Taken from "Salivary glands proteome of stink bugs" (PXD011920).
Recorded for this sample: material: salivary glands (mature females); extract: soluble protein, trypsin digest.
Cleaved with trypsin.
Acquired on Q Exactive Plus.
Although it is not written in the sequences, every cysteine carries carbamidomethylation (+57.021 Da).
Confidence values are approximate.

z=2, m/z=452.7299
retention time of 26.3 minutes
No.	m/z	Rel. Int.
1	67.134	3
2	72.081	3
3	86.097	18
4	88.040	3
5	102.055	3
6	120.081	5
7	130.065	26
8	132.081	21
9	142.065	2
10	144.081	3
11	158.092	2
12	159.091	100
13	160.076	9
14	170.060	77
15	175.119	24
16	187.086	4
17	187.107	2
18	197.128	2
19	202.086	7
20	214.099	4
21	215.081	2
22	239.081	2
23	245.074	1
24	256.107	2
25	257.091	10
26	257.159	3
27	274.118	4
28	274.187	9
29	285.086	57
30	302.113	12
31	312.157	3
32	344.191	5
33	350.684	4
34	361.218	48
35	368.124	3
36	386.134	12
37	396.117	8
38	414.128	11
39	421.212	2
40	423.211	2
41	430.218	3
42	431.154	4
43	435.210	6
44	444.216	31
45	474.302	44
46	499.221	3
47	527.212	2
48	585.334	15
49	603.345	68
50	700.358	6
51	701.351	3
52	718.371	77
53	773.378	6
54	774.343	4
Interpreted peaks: -
Plausible peptides: no confident match